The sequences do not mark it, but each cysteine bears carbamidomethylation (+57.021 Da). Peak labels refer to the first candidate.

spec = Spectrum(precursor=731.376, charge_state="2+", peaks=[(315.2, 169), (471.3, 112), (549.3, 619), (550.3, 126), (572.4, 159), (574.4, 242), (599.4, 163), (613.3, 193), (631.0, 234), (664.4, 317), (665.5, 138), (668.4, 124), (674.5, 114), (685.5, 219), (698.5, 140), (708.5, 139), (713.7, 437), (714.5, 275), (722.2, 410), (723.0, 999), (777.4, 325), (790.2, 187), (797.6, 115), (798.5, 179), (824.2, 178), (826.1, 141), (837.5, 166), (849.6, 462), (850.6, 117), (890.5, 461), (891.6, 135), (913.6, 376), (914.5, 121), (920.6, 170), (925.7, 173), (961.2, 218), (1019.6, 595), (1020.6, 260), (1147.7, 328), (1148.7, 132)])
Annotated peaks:
- y(5), 549.3
- y(6), 664.4
- y(7), 777.4
- y(8), 890.5
- y(9), 1019.6
- y(10), 1147.7
- y(10)++, 574.4
- y(11)++, 631.0
- y(12)++, 674.5
- b(3), 315.2
- b(5), 572.4
- b(6), 685.5
- b(7), 798.5
- b(8), 913.6
- b(6)-NH3, 668.4
- precursor-H2O++, 722.2
- y(5) 13C, 550.3
- y(6) 13C, 665.5
- y(8) 13C, 891.6
- b(8) 13C, 914.5
- y(9) 13C, 1020.6
- y(10) 13C, 1148.7
Peptide: NSIKEIIDSSNNK - 0.99
PTMs: none
Matched intensity: 57%
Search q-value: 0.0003
Taxon: Chlamydomonas reinhardtii
Measured neutral mass: 1460.737 Da
Stretches of unproven order: S9-K13

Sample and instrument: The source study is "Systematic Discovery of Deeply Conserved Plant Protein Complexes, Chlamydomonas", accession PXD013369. The sample was taken from Chlamydomonas reinhardtii. Conditions of this sample: run type: fraction series; strain: UTEX 2337 (cell wall-less); material: whole cells; extract: nuclear extract (CelLytic PN kit); method: size exclusion fractionation (BioSep-SEC-s4000), Orbitrap Fusion; fraction: 34. The proteins had been digested by trypsin. Fragment tolerance: 0.5 m/z.